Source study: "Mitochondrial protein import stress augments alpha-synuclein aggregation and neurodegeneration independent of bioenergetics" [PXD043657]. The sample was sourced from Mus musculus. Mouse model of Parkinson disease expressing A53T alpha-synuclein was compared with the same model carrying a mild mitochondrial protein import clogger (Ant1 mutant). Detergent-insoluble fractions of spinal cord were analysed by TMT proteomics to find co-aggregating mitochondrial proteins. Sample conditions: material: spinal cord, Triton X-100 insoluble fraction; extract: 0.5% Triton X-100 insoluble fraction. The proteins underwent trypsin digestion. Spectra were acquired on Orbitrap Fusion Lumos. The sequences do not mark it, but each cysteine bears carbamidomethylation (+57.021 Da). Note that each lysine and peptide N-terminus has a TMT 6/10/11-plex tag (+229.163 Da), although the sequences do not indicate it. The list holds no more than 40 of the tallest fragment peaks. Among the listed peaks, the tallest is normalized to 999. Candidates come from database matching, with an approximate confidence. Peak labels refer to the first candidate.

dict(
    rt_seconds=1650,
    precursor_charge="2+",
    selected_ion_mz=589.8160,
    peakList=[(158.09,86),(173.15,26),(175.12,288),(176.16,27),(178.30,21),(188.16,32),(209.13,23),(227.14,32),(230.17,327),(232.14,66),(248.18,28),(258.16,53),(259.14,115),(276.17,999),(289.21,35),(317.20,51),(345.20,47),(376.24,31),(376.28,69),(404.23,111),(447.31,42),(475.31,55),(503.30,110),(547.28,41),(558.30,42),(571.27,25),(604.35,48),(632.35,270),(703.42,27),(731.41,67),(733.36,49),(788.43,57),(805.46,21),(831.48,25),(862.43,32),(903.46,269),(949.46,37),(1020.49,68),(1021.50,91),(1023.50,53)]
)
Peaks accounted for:
ion	m/z
y1 +R	175.12
y2 +T	276.17
y5 +VGD	547.28
y8 +SVE	862.43
b1 +S	317.20
b2 +S	404.23
b3 +V	503.30
b4 +E	632.35
b5 +V	731.41
b6 +G	788.43
b7 +D	903.46
y1-17	158.09
y2-18	258.16
y2-17	259.14
a1	289.21
a2	376.24
a3	475.31
a4	604.35
a5	703.42
whole tag	230.17
Candidate peptides:
- SSVEVGDTR: very strong
Chemical formula: C45[13C]4H84N13[15N]O19
Precursor error: +2.8 ppm
Backbone bonds with an ion: 8 of 8
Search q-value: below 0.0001
From protein: Gamma-aminobutyric acid receptor subunit gamma-2 (Gabrg2, P22723)
Location: 224-232
Taxon: Mus musculus
Order not fixed by the main ion series: none